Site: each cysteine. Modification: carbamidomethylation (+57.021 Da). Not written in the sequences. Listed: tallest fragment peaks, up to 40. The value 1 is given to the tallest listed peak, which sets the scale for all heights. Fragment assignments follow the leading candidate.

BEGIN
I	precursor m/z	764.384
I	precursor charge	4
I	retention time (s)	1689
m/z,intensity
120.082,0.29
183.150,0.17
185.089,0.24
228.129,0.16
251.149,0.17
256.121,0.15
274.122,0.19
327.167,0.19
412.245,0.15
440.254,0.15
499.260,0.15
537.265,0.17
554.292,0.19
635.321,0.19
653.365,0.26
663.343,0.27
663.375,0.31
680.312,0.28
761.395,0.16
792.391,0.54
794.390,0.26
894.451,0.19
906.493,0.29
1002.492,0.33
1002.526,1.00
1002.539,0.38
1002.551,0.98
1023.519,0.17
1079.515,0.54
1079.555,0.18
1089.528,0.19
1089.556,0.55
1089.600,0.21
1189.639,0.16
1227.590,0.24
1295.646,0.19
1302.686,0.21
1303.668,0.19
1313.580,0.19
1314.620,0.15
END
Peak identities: imm. F = 120.082, a2 = 274.122, internal PSAA = 327.167, internal PSAALN = 554.292, b5 = 680.312, y6 = 792.391, b7 = 894.451, y8 = 1002.539, b9 = 1079.515, y9 = 1089.556, y11 = 1302.686
Assignment: DWQLHITQGFSPSAALNVSPLENLNFR
Posterior probability: 0.90
Elemental formula: C138H208N38O41; Theoretical neutral mass: 3053.5359 Da; Intensity explained: 32%; Bond coverage: 7 of 26; Measured neutral mass: 3053.507 Da; Order not fixed by the main ion series: D1-H5, I6-T7, Q8-G9, F10-L16, N17-V18, P20-L21, E22-R27

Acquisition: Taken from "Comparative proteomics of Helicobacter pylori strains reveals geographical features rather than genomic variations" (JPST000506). Conditions of this sample: organism: Helicobacter pylori. Digested with trypsin.